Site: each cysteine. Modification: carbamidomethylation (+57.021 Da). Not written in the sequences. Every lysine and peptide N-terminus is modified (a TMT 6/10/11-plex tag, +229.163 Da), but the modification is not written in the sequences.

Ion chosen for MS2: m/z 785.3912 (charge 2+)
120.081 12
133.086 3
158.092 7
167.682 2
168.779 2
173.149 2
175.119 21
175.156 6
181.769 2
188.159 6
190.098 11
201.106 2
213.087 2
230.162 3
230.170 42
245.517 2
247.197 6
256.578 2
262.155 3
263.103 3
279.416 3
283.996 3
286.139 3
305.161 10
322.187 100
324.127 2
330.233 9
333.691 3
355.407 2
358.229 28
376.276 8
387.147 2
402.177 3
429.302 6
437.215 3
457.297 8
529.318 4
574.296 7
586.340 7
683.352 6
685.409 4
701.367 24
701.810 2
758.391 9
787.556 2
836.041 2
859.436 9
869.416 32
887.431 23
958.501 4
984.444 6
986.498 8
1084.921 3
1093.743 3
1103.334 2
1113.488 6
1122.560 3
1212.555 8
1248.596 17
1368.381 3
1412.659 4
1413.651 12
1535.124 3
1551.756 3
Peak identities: {"175.119": "y1 +R", "322.187": "y2 +F", "437.215": "y3 +D", "683.352": "y5 +VF", "869.416": "y7 +GE", "984.444": "y8 +D", "1113.488": "y9 +E", "1212.555": "y10 +V", "358.229": "b1 +Q", "457.297": "b2 +V", "586.340": "b3 +E", "701.367": "b4 +D", "758.391": "b5 +G", "887.431": "b6 +E", "986.498": "b7 +V", "1248.596": "b9 +FD", "158.092": "y1-NH3", "305.161": "y2-NH3", "330.233": "a1", "429.302": "a2", "859.436": "a6", "958.501": "a7", "263.103": "int(FD)", "286.139": "int(GEV)", "120.081": "imm F", "230.170": "cleaved tag"}
Suggested sequence: QVEDGEVFDFR
Confidence: confident
Mods: only the fixed ones
Monoisotopic mass: 1568.7674 Da
Mass error: +0.3 ppm
Backbone bonds with an ion: 10 of 10
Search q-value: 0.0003
Protein match: Nck-associated protein 1 (Nckap1, P28660)
Protein positions: 474-484
Neutral mass: 1568.768 Da
Order not fixed by the main ion series: none

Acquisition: Organism(s): Mus musculus. Organ cryosections UV-crosslinked (254 nm) or not, lysed, poly(A) RNPs captured on LNA2.T beads and RNase-eluted; SP3 digestion, TMT10plex labelling, high-pH fractionation; nano-LC C18 on Orbitrap Fusion Lumos, positive DDA. Experimental condition: strain: C57BL/6J; genotype: wild type. Cleavage enzyme: trypsin. Measurements were performed with Orbitrap Fusion Lumos as the instrument.